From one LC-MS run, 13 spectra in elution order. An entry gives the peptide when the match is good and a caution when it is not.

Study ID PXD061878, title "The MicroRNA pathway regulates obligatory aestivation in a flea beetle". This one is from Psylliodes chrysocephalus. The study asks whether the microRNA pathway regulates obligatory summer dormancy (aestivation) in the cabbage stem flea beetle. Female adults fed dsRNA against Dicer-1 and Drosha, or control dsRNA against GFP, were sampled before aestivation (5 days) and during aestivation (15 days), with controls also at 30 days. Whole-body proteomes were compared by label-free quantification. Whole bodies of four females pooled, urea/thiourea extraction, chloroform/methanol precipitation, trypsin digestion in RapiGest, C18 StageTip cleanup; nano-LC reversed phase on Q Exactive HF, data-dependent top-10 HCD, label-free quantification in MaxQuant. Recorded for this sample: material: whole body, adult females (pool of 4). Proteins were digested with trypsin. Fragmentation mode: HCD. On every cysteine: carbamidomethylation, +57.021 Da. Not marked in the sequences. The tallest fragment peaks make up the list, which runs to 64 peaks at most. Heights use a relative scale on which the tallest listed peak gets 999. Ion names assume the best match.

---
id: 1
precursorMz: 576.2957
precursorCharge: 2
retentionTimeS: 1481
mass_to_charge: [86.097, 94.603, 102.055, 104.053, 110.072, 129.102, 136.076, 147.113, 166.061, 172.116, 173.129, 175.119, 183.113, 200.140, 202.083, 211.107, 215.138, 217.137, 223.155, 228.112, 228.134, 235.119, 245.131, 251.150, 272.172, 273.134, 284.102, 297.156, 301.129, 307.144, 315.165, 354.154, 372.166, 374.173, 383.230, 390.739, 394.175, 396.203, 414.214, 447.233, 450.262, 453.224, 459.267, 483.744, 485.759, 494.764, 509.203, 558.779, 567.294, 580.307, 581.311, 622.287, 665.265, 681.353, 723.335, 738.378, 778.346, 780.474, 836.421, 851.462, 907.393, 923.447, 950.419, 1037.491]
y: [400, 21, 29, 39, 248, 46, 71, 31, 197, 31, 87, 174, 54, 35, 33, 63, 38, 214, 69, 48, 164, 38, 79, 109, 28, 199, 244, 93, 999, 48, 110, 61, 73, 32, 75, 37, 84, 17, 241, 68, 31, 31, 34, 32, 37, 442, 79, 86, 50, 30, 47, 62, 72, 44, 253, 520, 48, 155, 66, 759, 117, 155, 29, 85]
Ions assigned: {"86.097": "imm L/I", "723.335": "y6", "228.134": "b2", "923.447": "y8", "315.165": "b3", "297.156": "b3-H2O", "1037.491": "y9", "394.175": "y3", "509.203": "y4", "836.421": "y7", "211.107": "b2-NH3", "622.287": "y5", "307.144": "y2", "129.102": "y1-H2O", "200.140": "a2", "453.224": "y8-H2O++", "147.113": "y1"}
Peptide matches:
1. INSITLDSCK at M+1	very high, 99%
Modified residues: only the fixed ones
Backbone bonds with an ion: 9 of 9
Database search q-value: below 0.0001

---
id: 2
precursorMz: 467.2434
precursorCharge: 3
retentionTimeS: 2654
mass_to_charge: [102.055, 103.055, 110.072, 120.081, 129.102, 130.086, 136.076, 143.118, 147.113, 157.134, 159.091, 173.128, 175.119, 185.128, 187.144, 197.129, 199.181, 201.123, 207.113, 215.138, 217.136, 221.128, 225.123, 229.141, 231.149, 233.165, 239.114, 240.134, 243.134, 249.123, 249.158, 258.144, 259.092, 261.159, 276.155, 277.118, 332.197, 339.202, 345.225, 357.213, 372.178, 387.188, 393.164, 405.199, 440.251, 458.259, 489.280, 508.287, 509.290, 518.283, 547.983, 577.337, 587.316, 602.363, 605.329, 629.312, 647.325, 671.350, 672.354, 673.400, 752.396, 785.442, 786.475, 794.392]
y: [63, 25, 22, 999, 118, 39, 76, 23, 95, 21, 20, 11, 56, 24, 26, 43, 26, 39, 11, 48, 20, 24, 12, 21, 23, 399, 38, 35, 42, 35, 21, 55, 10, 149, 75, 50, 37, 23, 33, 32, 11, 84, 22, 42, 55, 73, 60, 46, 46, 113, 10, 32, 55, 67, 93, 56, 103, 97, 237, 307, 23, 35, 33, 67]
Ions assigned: {"120.081": "imm F", "129.102": "y1-H2O", "518.283": "y4", "647.325": "y5", "147.113": "y1", "605.329": "b5", "387.188": "y3-H2O", "276.155": "y2", "458.259": "b4", "794.392": "y6", "102.055": "imm E", "629.312": "y5-H2O", "440.251": "b4-H2O", "258.144": "y2-H2O", "587.316": "b5-H2O", "277.118": "FE internal", "215.138": "EL-CO internal", "405.199": "y3", "243.134": "EL internal", "130.086": "y1-NH3", "249.123": "TF internal", "577.337": "a5", "357.213": "b3", "221.128": "TF-CO internal", "752.396": "b6", "339.202": "b3-H2O", "225.123": "EL-H2O internal", "372.178": "ELE internal", "259.092": "EE internal"}
Peptide matches:
1. KLDTFFELEEK at M+1	very high, 99%
Modified residues: none
Backbone bonds with an ion: 8 of 10
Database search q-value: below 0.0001

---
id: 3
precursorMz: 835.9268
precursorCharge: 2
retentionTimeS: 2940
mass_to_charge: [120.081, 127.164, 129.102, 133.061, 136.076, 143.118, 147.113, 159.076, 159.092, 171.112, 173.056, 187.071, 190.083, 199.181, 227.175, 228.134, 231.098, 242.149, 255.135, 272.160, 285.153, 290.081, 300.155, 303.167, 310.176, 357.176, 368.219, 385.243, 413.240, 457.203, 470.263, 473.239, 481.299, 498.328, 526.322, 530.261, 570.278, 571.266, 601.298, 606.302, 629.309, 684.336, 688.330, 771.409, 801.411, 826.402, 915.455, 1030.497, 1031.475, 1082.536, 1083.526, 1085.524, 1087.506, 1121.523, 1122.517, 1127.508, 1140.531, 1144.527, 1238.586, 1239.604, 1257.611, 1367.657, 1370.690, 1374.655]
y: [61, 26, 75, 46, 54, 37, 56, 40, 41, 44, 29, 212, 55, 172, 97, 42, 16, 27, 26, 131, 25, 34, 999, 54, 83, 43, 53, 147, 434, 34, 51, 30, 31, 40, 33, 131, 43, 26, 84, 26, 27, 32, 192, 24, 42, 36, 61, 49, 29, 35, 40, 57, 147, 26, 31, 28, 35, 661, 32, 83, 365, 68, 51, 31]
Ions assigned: {"300.155": "b3", "1144.527": "y11", "413.240": "b4", "1257.611": "y12", "187.071": "b2", "688.330": "y6", "199.181": "II-CO internal", "1087.506": "y10", "385.243": "a4", "272.160": "a3", "530.261": "y4", "227.175": "II internal", "601.298": "y5", "310.176": "y2", "1239.604": "y12-H2O", "129.102": "y1-H2O", "915.455": "y8", "147.113": "y1", "136.076": "imm Y", "1370.690": "y13", "171.112": "IG internal", "228.134": "NI internal", "801.411": "y7", "498.328": "a5", "159.076": "a2", "143.118": "IG-CO internal", "526.322": "b5", "473.239": "y3", "173.056": "GD internal", "1127.508": "y11-NH3", "629.309": "y12++"}
Peptide matches:
1. GEIIIGGDNISAGYYK at M+1	very high, 99%
Modified residues: none
Backbone bonds with an ion: 13 of 15
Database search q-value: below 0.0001

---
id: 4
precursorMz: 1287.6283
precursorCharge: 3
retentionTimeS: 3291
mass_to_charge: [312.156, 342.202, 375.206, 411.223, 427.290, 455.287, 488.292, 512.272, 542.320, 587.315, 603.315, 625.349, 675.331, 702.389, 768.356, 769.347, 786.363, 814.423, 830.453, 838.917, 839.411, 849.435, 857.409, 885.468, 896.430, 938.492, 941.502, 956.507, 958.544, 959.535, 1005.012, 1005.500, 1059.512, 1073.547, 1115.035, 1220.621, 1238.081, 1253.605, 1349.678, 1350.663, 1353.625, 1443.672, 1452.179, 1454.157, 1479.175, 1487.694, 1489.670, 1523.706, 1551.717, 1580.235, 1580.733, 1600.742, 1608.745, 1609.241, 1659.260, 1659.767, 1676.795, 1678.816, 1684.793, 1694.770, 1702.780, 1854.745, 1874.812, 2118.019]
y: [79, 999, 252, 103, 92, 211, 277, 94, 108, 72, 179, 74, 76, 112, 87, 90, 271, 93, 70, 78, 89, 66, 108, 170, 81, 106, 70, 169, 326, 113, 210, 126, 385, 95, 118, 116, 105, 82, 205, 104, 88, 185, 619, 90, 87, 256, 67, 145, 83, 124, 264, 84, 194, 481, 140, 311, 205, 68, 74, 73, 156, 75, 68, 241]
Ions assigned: {"342.202": "b3", "1452.179": "y25++", "1609.241": "y30++ isotope", "1059.512": "y18++", "958.544": "y8", "1659.767": "y31++ isotope", "488.292": "y4", "1580.733": "y29++ isotope", "1487.694": "y26++", "375.206": "y3", "2118.019": "y18", "455.287": "b4", "1349.678": "y11", "1608.745": "y30++", "1443.672": "y25-NH3++", "603.315": "y5", "885.468": "b10", "956.507": "b11", "1702.780": "y32++", "1659.260": "y31++", "1580.235": "y29++", "1115.035": "y19-NH3++", "1220.621": "y10", "702.389": "y6", "542.320": "b5", "938.492": "b11-H2O", "1238.081": "y21++", "1073.547": "y9", "814.423": "b9", "427.290": "a4", "1479.175": "y26-NH3++", "1551.717": "y28++", "896.430": "y15++", "838.917": "y14++", "675.331": "y11++", "625.349": "b6-H2O", "941.502": "y8-NH3"}
Peptide matches:
1. LVELSTGGGAAPTTETQQPTQDNNVEFDQKVDIMPK at M+2	very high, 99%
Modified residues: none
Backbone bonds with an ion: 21 of 35
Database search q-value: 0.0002

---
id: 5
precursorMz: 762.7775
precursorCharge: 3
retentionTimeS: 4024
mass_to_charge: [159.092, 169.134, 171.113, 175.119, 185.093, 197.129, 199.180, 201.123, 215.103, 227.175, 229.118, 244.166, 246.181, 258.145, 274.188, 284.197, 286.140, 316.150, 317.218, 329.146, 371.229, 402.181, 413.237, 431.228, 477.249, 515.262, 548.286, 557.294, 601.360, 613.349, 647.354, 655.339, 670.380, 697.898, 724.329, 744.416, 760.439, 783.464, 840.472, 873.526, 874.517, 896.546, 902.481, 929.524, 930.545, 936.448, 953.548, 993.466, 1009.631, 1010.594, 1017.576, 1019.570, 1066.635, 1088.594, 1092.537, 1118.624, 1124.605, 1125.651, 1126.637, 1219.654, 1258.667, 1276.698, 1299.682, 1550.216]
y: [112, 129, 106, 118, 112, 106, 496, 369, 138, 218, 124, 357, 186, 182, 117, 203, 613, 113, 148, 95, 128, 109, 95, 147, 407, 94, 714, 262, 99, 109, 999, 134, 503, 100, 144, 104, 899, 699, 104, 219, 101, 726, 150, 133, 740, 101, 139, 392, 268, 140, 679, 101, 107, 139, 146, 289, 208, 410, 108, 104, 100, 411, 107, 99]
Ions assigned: {"647.354": "y6", "760.439": "y7", "930.545": "y9", "896.546": "b8", "548.286": "y5", "783.464": "b7", "1017.576": "y10", "670.380": "b6", "199.180": "a2", "1276.698": "y13", "477.249": "y4", "1118.624": "y11", "1009.631": "b9", "873.526": "y8", "227.175": "b2", "284.197": "GLL internal", "246.181": "y2", "258.145": "KE internal", "317.218": "y3", "169.134": "b3-H2O++", "371.229": "IKE internal", "402.181": "VACA internal", "171.113": "GL internal", "697.898": "b14-H2O++", "413.237": "EGLL internal"}
Peptide matches:
1. LIKEEGLLIGTTSGLLVACAVK at M+1	very high, 99%
Modified residues: only the fixed ones
Backbone bonds with an ion: 15 of 21
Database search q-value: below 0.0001

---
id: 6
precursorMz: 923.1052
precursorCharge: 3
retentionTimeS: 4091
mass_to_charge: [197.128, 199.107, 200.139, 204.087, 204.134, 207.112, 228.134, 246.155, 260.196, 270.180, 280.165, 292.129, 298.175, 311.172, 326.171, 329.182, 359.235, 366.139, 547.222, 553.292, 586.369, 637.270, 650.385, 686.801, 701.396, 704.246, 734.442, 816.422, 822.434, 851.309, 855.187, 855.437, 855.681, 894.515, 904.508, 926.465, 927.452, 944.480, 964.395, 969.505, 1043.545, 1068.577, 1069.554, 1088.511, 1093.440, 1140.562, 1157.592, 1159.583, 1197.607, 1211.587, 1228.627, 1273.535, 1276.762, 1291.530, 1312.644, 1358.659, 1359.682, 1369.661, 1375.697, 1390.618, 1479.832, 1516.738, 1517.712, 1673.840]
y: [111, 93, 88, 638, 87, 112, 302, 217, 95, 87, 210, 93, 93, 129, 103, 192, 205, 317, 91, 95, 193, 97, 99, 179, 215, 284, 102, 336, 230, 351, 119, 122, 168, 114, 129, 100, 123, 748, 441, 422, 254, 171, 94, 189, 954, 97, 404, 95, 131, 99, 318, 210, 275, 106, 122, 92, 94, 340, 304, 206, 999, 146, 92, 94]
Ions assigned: {"1093.440": "b9", "944.480": "y8", "964.395": "b8", "1157.592": "y10", "851.309": "b7", "816.422": "y7", "1228.627": "y11", "1375.697": "y12", "228.134": "VQ internal", "704.246": "b6", "1043.545": "y9", "246.155": "y2", "701.396": "y6", "280.165": "PTV-H2O internal", "1273.535": "b11-H2O", "1390.618": "b12", "359.235": "y3", "586.369": "y5", "686.801": "b12-H2O++", "927.452": "y8-NH3", "1291.530": "b11", "926.465": "y8-H2O", "1211.587": "y11-NH3", "637.270": "b11-H2O++", "1140.562": "y10-NH3", "298.175": "PTV internal", "199.107": "PT internal", "1358.659": "y12-NH3", "547.222": "b9++", "200.139": "VQ-CO internal"}
Peptide matches:
1. HGCEGYFIEPTVFANVQDDNIIAR at M+2	very high, 99%
Modified residues: only the fixed ones
Backbone bonds with an ion: 15 of 23
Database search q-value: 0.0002

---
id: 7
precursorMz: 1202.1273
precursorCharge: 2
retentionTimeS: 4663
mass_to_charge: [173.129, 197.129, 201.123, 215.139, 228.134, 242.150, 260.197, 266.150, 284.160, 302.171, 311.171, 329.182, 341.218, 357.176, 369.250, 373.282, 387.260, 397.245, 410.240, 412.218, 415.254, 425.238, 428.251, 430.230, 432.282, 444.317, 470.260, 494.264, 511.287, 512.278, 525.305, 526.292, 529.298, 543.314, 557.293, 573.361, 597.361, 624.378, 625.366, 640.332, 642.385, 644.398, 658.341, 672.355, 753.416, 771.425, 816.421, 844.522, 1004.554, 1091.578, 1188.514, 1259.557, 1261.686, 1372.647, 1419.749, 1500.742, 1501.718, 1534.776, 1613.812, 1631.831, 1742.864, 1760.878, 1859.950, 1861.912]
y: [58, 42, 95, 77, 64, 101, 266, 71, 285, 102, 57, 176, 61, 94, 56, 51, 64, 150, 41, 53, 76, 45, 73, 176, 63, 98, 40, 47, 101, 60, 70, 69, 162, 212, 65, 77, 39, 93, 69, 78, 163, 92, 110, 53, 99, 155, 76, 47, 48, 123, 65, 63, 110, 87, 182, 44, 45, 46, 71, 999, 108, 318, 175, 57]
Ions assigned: {"1631.831": "y16", "1760.878": "y17", "284.160": "b3-H2O", "260.197": "y2", "543.314": "b5", "1419.749": "y14", "329.182": "SLQ internal", "430.230": "TSLQ internal", "1859.950": "y18", "642.385": "b6", "771.425": "b7", "397.245": "b4-H2O", "1091.578": "y10", "1261.686": "y12", "1742.864": "y17-H2O", "302.171": "b3", "242.150": "LQ internal", "753.416": "b7-H2O", "444.317": "y4", "201.123": "SL internal", "357.176": "QVE internal", "624.378": "b6-H2O", "644.398": "y6", "215.139": "b2", "573.361": "y5", "415.254": "b4", "816.421": "y16++", "428.251": "SLQV internal", "1613.812": "y16-H2O", "525.305": "b5-H2O", "526.292": "b5-NH3", "228.134": "QV internal", "387.260": "a4", "341.218": "LQV internal", "173.129": "SL-CO internal", "311.171": "SLQ-H2O internal", "373.282": "y3", "1004.554": "y9", "844.522": "y8", "1534.776": "y15", "197.129": "b2-H2O", "470.260": "LQVE internal"}
Peptide matches:
1. ITSLQVEPDGTGLSCSLAEAIKL at M+1	very high, 99%
Modified residues: only the fixed ones
Backbone bonds with an ion: 17 of 22
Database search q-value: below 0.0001

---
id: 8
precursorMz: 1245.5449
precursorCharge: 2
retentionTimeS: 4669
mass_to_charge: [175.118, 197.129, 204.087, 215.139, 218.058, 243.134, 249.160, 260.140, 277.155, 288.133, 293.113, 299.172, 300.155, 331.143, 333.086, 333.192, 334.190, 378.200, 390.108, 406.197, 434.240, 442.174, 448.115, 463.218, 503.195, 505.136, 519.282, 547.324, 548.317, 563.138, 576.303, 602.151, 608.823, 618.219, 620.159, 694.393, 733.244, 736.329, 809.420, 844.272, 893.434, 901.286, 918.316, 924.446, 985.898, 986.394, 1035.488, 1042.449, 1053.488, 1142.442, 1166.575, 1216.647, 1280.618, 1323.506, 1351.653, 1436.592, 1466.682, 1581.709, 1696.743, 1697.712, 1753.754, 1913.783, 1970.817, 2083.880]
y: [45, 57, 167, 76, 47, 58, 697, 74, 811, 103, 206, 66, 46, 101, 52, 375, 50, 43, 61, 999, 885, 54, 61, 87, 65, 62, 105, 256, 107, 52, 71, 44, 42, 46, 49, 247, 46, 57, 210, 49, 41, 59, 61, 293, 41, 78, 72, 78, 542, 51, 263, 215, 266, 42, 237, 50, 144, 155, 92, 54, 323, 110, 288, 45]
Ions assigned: {"406.197": "b3", "434.240": "y3", "277.155": "b2", "249.160": "a2", "1053.488": "y8", "333.192": "y2", "1753.754": "y15", "924.446": "y7", "1970.817": "y17", "1280.618": "y10", "1166.575": "y9", "547.324": "y4", "694.393": "y5", "1351.653": "y11", "809.420": "y6", "293.113": "YE internal", "1581.709": "y13", "1466.682": "y12", "1913.783": "y16", "519.282": "b4", "288.133": "TW internal", "331.143": "LGC internal", "1696.743": "y14", "463.218": "YELG internal", "986.394": "y17++ isotope", "1042.449": "y18++", "215.139": "IT internal", "260.140": "TW-CO internal", "1035.488": "y8-H2O", "576.303": "b5", "299.172": "ANI internal", "390.108": "GCGD internal", "448.115": "CGDD internal", "243.134": "EL internal", "197.129": "IT-H2O internal", "736.329": "b6", "333.086": "CGD internal", "1436.592": "b13", "218.058": "GC internal", "300.155": "ELG internal", "2083.880": "y18", "378.200": "a3", "1323.506": "b12", "985.898": "y17++"}
Peptide matches:
1. LYELGCGDDDANIEDDFITWK at M+1	very high, 99%
Modified residues: only the fixed ones
Backbone bonds with an ion: 18 of 20
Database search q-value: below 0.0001

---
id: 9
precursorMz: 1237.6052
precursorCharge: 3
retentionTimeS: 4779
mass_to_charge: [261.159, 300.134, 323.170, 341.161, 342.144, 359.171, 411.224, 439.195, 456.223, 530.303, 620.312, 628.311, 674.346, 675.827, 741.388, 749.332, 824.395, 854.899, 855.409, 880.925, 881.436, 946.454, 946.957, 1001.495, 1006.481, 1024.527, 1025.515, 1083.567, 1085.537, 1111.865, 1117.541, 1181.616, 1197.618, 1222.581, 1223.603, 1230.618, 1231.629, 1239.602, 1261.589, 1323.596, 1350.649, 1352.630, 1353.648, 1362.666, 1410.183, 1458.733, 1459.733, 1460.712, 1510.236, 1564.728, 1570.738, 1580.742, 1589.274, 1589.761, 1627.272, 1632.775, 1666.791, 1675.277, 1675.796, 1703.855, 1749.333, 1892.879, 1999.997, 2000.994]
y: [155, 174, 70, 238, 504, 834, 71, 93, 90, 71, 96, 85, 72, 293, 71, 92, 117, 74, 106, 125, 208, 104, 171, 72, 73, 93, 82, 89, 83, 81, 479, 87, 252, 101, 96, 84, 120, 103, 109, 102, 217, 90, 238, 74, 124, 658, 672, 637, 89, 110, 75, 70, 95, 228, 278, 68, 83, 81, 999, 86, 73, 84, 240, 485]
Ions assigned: {"359.171": "b3", "1459.733": "y12 isotope", "1458.733": "y12", "342.144": "b3-NH3", "2000.994": "y17 isotope", "1999.997": "y17", "341.161": "b3-H2O", "1589.761": "y13", "1231.629": "y10 isotope", "1261.589": "y21++", "1239.602": "b22++", "439.195": "b4-NH3", "456.223": "b4", "1083.567": "y9", "628.311": "PPQYAA internal", "1230.618": "y10", "1666.791": "y29-NH3++", "854.899": "b15++", "411.224": "PAEL internal", "1580.742": "b14", "323.170": "PPQ internal"}
Peptide matches:
1. NPFPPQYAAISEQHQPAELMPMFSTIEYTITR at M+3	very low, 30%
2. NPFPPQYAAISEQHQ(+0.98)PAELMPMFSTIEYTITR at M+2	very low, 30%
3. NPFPPQ(+0.98)YAAISEQHQPAELMPMFSTIEYTITR at M+2	very low, 20%
4. NPFPPQYAAISEQ(+0.98)HQPAELMPMFSTIEYTITR at M+2	very low, 10%

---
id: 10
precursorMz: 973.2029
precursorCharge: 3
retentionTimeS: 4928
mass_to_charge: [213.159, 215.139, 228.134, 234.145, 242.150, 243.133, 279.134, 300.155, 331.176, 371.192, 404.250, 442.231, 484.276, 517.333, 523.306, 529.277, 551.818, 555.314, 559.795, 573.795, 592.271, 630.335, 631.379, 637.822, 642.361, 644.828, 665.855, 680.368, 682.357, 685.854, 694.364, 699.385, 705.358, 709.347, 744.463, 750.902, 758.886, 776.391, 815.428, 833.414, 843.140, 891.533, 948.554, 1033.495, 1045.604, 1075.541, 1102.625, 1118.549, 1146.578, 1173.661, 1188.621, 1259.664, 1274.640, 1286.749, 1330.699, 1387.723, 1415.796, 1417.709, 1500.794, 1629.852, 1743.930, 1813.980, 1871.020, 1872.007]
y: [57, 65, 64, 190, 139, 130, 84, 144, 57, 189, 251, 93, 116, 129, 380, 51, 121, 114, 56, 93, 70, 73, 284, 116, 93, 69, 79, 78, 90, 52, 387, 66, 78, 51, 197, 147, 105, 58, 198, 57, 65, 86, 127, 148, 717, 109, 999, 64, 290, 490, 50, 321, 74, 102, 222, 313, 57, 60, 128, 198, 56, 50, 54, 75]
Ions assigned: {"1102.625": "y11", "1045.604": "y10", "1173.661": "y12", "694.364": "b13++", "523.306": "y10++", "1259.664": "b11", "1387.723": "b13", "1146.578": "b10", "631.379": "y6", "404.250": "y4", "1330.699": "b12", "815.428": "b15++", "1629.852": "b15", "744.463": "y7", "234.145": "y2", "371.192": "AGLE internal", "1033.495": "b9", "750.902": "b14++", "300.155": "GLE internal", "242.150": "IAG internal", "243.133": "EI internal", "517.333": "y5", "1500.794": "b14", "948.554": "y9", "551.818": "y11++", "555.314": "b5", "1286.749": "y13", "442.231": "b4", "642.361": "PGFINI internal", "573.795": "b10++", "891.533": "y8", "665.855": "b12++", "705.358": "PDHEII internal", "630.335": "b11++", "592.271": "PDHEI internal", "215.139": "EI-CO internal", "228.134": "NL internal", "1415.796": "y14", "213.159": "b2", "685.854": "b13-NH3++", "529.277": "PGFIN internal", "1813.980": "b17"}
Peptide matches:
1. IVDNLPDHEIIAGLEIAGPGFINIGLSK at M+2	very high, 99%
Modified residues: none
Backbone bonds with an ion: 20 of 27
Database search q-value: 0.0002

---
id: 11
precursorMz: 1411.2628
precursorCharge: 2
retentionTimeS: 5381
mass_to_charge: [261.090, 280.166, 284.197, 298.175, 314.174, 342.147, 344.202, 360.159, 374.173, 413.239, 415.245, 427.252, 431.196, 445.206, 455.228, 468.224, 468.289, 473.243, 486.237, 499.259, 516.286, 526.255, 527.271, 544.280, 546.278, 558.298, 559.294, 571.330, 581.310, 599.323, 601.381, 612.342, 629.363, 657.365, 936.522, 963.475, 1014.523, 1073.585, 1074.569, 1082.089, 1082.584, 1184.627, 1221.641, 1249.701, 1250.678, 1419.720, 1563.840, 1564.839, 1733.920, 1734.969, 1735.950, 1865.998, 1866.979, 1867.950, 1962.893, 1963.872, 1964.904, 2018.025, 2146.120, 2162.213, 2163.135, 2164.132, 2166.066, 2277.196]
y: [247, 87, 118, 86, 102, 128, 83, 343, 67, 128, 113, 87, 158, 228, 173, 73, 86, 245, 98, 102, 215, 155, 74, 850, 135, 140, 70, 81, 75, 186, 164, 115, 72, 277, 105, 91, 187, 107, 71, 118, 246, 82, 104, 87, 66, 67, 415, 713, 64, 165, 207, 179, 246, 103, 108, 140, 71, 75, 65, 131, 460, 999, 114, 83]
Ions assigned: {"544.280": "b5", "1564.839": "y13 isotope", "1563.840": "y13", "360.159": "b3", "657.365": "b6", "261.090": "b2", "473.243": "b4", "516.286": "a5", "1014.523": "b18-H2O++", "599.323": "PTVMGI internal", "455.228": "b4-H2O", "342.147": "b3-H2O", "284.197": "VLA internal", "1073.585": "y9", "936.522": "y8", "486.237": "PTVMG internal", "280.166": "PTV-H2O internal", "298.175": "PTV internal", "344.202": "MVL internal"}
Peptide matches:
1. EMVLALPTVMGIPFVFHYATPMLIK at M+3	high, 90%
Modified residues: none
Backbone bonds with an ion: 8 of 24
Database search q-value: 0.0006

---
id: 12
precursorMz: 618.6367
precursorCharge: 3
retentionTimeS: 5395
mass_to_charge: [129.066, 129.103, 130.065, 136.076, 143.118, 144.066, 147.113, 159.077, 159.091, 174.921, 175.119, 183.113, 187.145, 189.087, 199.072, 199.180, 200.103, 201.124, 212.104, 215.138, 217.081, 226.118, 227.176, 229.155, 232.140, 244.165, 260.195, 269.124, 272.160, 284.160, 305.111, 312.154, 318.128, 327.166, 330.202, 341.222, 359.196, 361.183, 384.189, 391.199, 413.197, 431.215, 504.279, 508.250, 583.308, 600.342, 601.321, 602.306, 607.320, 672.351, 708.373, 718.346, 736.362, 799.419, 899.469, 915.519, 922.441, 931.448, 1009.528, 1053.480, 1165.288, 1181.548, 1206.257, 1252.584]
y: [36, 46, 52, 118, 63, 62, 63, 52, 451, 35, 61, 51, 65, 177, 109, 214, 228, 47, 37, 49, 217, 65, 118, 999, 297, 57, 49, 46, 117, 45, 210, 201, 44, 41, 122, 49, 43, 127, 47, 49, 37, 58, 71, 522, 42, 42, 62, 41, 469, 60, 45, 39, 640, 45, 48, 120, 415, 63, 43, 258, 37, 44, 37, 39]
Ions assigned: {"736.362": "y6", "508.250": "y4", "607.320": "y5", "159.091": "imm W", "922.441": "y7", "232.140": "y2", "1053.480": "y8", "200.103": "AQ internal", "217.081": "b2", "312.154": "b3-H2O", "189.087": "a2", "361.183": "y3", "272.160": "LTG internal", "199.072": "b2-H2O", "187.145": "TL-CO internal", "931.448": "b9", "601.321": "b6", "175.119": "y1", "672.351": "b7", "431.215": "b4", "159.077": "TG internal", "215.138": "TL internal", "1181.548": "y9", "318.128": "MW internal", "583.308": "b6-H2O", "1252.584": "y10", "718.346": "y6-H2O", "413.197": "b4-H2O"}
Peptide matches:
1. DTLTGLAQMWEVFEGR at M+1	very high, 99%
Modified residues: none
Backbone bonds with an ion: 12 of 15
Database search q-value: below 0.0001

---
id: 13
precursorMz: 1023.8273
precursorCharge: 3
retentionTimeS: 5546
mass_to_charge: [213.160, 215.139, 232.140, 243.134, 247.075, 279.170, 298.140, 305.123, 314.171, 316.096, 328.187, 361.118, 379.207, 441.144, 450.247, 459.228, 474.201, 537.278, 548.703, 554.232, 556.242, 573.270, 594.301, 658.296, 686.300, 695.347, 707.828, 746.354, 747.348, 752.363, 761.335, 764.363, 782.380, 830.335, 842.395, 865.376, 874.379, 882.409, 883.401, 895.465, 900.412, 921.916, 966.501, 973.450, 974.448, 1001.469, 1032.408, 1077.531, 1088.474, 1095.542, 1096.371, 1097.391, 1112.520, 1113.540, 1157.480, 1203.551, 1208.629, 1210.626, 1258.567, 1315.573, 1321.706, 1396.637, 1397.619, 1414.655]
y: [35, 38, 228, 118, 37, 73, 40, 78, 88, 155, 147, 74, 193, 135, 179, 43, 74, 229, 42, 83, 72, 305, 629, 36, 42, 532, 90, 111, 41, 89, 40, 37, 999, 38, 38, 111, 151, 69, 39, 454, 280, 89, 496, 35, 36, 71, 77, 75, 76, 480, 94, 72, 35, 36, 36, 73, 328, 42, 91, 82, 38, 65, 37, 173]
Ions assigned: {"782.380": "y8", "594.301": "y6", "695.347": "y7", "966.501": "y10", "1095.542": "y11", "895.465": "y9", "1208.629": "y12", "573.270": "b5", "900.412": "b8", "537.278": "y5", "232.140": "y2", "379.207": "y3", "450.247": "y4", "1414.655": "b13", "328.187": "b3", "243.134": "LE internal", "1258.567": "b11", "314.171": "LEA internal", "1315.573": "b12", "1077.531": "y11-H2O", "361.118": "DMN internal", "556.242": "b5-NH3", "1001.469": "b9", "882.409": "b8-H2O", "1396.637": "b13-H2O", "459.228": "b4", "686.300": "PTETQE internal", "1321.706": "y13", "215.139": "LE-CO internal", "247.075": "DM internal", "1397.619": "b13-NH3", "764.363": "y8-H2O", "213.160": "b2"}
Peptide matches:
1. LVDMNPTETQEGVMDSLLEALSTGSAFGR at M+1	very high, 99%
Modified residues: none
Backbone bonds with an ion: 21 of 28
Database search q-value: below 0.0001